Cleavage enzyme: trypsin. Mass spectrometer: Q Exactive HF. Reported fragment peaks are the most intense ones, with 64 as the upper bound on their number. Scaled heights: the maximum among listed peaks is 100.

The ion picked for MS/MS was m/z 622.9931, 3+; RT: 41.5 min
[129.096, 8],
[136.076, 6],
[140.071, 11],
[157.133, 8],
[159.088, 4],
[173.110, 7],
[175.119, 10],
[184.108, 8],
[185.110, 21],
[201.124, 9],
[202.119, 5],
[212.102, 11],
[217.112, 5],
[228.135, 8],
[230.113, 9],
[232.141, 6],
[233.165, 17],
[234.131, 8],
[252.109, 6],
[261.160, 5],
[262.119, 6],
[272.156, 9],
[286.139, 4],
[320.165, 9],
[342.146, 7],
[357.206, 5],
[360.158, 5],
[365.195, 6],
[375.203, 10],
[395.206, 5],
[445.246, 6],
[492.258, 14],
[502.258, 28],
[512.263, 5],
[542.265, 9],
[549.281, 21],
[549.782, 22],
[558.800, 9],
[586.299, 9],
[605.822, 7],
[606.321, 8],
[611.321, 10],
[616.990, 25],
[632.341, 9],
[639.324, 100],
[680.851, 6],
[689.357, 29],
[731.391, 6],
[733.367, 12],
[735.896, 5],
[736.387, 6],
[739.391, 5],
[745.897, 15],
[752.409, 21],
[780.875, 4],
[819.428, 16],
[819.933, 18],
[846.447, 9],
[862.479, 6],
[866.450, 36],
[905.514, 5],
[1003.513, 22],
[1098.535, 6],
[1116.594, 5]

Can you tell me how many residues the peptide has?
Residue count: 15.

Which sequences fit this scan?
QTFINFLHNLPFYGR - 0.99

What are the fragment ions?
136.076 = imm(Y), 175.119 = y1, 202.119 = a2, 212.102 = b2-H2O, 228.135 = internal IN, 230.113 = b2, 232.141 = y2, 233.165 = internal FI-CO, 252.109 = internal HN, 261.160 = internal FI, 262.119 = internal NF, 320.165 = y5++, 360.158 = b3-NH3, 365.195 = internal LHN, 375.203 = internal FIN, 395.206 = y3, 492.258 = b8-H2O++, 502.258 = y8++, 512.263 = internal NFLH, 549.281 = b9-H2O++, 549.782 = b9-H2O++ isotope, 558.800 = y9++, 586.299 = b5-H2O, 605.822 = b10-H2O++, 606.321 = b10-H2O++ isotope, 616.990 = precursor-H2O+++, 632.341 = y10++, 639.324 = y5, 689.357 = y11++, 733.367 = b6-H2O, 745.897 = y12++, 752.409 = y6, 819.428 = y13++, 819.933 = y13++ isotope, 846.447 = b7-H2O, 866.450 = y7, 1003.513 = y8, 1098.535 = b9-NH3, 1116.594 = y9

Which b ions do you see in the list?
b2.

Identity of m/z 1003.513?
m/z 1003.513, ion y8, the last 8 residues (HNLPFYGR), charge 1+.

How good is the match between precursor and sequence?
Against the calculated m/z of 622.9932, the error is -0.1 ppm.